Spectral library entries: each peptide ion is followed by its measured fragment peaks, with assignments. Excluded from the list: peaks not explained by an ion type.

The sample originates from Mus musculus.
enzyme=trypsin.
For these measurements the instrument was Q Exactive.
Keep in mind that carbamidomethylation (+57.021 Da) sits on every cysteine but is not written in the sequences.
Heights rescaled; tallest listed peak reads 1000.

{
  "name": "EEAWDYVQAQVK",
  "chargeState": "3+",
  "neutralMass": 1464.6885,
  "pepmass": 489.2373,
  "mz_values": [101.070, 102.054, 129.102, 130.086, 136.075, 147.112, 159.091, 231.096, 241.080, 246.180, 259.090, 299.169, 312.116, 328.160, 330.128, 356.225, 357.211, 373.148, 374.237, 427.228, 445.275, 498.195, 556.307, 573.333, 613.219, 631.230, 672.402, 794.293],
  "intensity_values": [289, 105, 420, 226, 1000, 392, 411, 83, 131, 165, 112, 55, 154, 166, 141, 118, 100, 235, 73, 62, 296, 84, 310, 387, 55, 78, 133, 29],
  "label": ["immonium Q", "a1", "y1-H2O", "y1-NH3", "immonium Y", "y1", "immonium W", "a2", "b2-H2O", "y2", "b2", "VQA internal", "b3-H2O", "QAQ internal", "b3", "y3-H2O", "y3-NH3", "AWD internal", "y3", "VQAQ internal", "y4", "b4-H2O", "y5-NH3", "y5", "b5-H2O", "b5", "y6", "b6"]
}
Match confidence: high, 99%

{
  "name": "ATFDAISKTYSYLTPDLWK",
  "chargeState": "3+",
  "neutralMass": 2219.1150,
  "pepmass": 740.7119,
  "mz_values": [120.080, 129.102, 130.086, 136.075, 145.097, 147.112, 155.081, 157.133, 159.091, 173.092, 173.127, 185.128, 187.071, 187.143, 197.128, 198.124, 201.123, 213.086, 215.139, 216.134, 221.128, 223.107, 231.111, 235.107, 249.123, 249.159, 251.101, 263.102, 277.154, 300.156, 302.149, 314.133, 316.165, 326.170, 329.681, 333.191, 334.139, 364.147, 417.174, 427.218, 435.183, 446.275, 488.214, 506.220, 512.247, 561.305, 601.292, 619.304, 658.354, 759.401, 801.409, 854.473, 872.487, 917.466, 935.478, 1035.546, 1122.582, 1167.549, 1185.563, 1285.641, 1368.669, 1386.681],
  "intensity_values": [1000, 879, 122, 862, 322, 210, 80, 47, 167, 288, 63, 58, 41, 53, 119, 40, 88, 183, 74, 256, 151, 111, 35, 72, 58, 59, 75, 224, 37, 54, 97, 84, 42, 212, 69, 302, 193, 85, 39, 67, 98, 155, 64, 69, 62, 76, 37, 44, 581, 378, 43, 45, 193, 35, 47, 86, 155, 43, 40, 66, 42, 93],
  "label": ["immonium F", "y1-H2O", "y1-NH3", "immonium Y", "a2", "y1", "b2-H2O", "AI-CO internal", "immonium W", "b2", "IS-CO internal", "AI internal", "DA internal", "LT-CO internal", "LT-H2O internal", "SK-H2O internal", "IS internal", "PD internal", "LT internal", "SK internal", "TF-CO internal", "YS-CO internal", "TF-H2O internal", "FD-CO internal", "TF internal", "YL-CO internal", "YS internal", "FD internal", "YL internal", "DAI internal", "b3-H2O", "TPD internal", "y2-NH3", "PDL internal", "y5++", "y2", "FDA internal", "TFD internal", "b4-H2O", "LTPD internal", "b4", "y3", "b5-H2O", "b5", "PDLW internal", "y4", "b6-H2O", "b6", "y5", "y6", "y13++", "y7-H2O", "y7", "b9-H2O", "b9", "y8", "y9", "b11-H2O", "b11", "y10", "y11-H2O", "y11"]
}
Match confidence: high, 99%

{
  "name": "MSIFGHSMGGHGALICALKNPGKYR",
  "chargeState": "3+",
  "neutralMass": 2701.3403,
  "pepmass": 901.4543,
  "mz_values": [104.053, 110.071, 120.080, 136.076, 157.108, 175.118, 191.085, 219.079, 314.153, 600.254, 620.351, 635.770, 692.312, 692.819, 734.395, 748.853, 862.481, 895.432, 895.780, 906.479, 975.562, 1015.513, 1032.993, 1033.498, 1046.594, 1084.057, 1112.554, 1206.639, 1319.716],
  "intensity_values": [90, 788, 273, 292, 71, 416, 85, 370, 424, 286, 765, 780, 348, 463, 618, 95, 356, 107, 133, 234, 264, 359, 552, 1000, 129, 136, 355, 828, 378],
  "label": ["immonium M", "immonium H", "immonium F", "immonium Y", "y1-H2O", "y1", "a2", "b2", "b3-H2O", "b12++", "y5", "b13++", "b14++", "b14++ iso1", "y6", "b15++", "y7", "precursor-H2O+++", "precursor-NH3+++", "y17++", "y8", "y19++", "b20-H2O++", "b20-NH3++", "y9", "y20++", "y21++", "y10", "y11"]
}
Match confidence: high, 99%

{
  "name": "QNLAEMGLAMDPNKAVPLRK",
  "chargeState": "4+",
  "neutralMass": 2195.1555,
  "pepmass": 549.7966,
  "mz_values": [101.070, 102.055, 104.052, 129.102, 130.086, 147.112, 200.138, 225.097, 226.081, 242.148, 243.108, 339.166, 340.196, 356.190, 409.215, 410.201, 411.232, 427.229, 511.823, 513.346, 538.257, 556.269, 569.337, 612.413, 634.855, 670.377, 683.451, 726.321, 727.309, 744.325, 755.420, 811.539, 1022.642],
  "intensity_values": [150, 182, 390, 1000, 130, 201, 47, 118, 77, 75, 116, 105, 142, 83, 83, 120, 51, 44, 467, 540, 109, 139, 42, 118, 116, 359, 225, 94, 106, 108, 122, 80, 120],
  "label": ["a1", "immonium E", "immonium M", "y1-H2O", "y1-NH3", "y1", "y3-NH3++", "b2-H2O", "b2-NH3", "GLA internal", "b2", "b3-NH3", "PNK internal", "b3", "b4-H2O", "b4-NH3", "PNKA internal", "b4", "y9++", "y4", "b5-H2O", "b5", "y10++", "y5", "y11++", "y12++", "y6", "b7-H2O", "b7-NH3", "b7", "y14++", "y7", "y9"]
}
Match confidence: high, 99%

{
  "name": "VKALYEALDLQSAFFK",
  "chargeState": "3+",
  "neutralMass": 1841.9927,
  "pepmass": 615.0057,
  "mz_values": [101.070, 102.055, 120.080, 129.102, 130.086, 136.075, 147.112, 157.132, 185.127, 201.122, 228.170, 229.117, 294.179, 441.247, 599.316, 710.345, 727.363, 775.425, 840.452, 955.483, 1003.531],
  "intensity_values": [134, 142, 1000, 675, 169, 435, 248, 135, 66, 252, 54, 143, 154, 50, 221, 58, 126, 145, 43, 156, 51],
  "label": ["immonium Q", "immonium E", "immonium F", "y1-H2O", "y1-NH3", "immonium Y", "y1", "AL-CO internal", "AL internal", "LD-CO internal", "b2", "LD internal", "y2", "y3", "y5", "y6-NH3", "y6", "b7", "y7", "y8", "b9"]
}
Match confidence: high, 99%

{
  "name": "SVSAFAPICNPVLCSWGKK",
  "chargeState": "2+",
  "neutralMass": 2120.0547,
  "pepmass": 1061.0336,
  "mz_values": [120.080, 129.102, 130.086, 133.042, 147.112, 159.076, 159.112, 169.096, 183.148, 187.107, 191.116, 211.143, 219.112, 256.128, 274.138, 288.133, 306.143, 327.166, 332.228, 345.173, 371.173, 377.179, 464.250, 474.232, 485.211, 492.242, 518.307, 545.270, 563.277, 605.336, 765.365, 779.893, 815.408, 878.446, 1074.572, 1188.601, 1348.629, 1558.773],
  "intensity_values": [618, 515, 54, 59, 210, 182, 368, 177, 225, 512, 95, 225, 65, 344, 110, 172, 356, 625, 172, 240, 189, 201, 84, 305, 224, 93, 64, 81, 67, 87, 292, 470, 84, 110, 428, 196, 346, 1000],
  "label": ["immonium F", "y1-H2O", "y1-NH3", "immonium C(cam)", "y1", "SA internal", "a2", "b2-H2O", "PI-CO internal", "b2", "AF-CO internal", "PI internal", "AF internal", "b3-H2O", "b3", "SAF-H2O internal", "SAF internal", "b4-H2O", "y3", "b4", "PIC internal", "SAFA internal", "a5", "b5-H2O", "PICN internal", "b5", "y4", "b6-H2O", "b6", "y5", "y6", "y13++", "y14++", "y7", "y9", "y10", "y11", "y13"]
}
Match confidence: high, 99%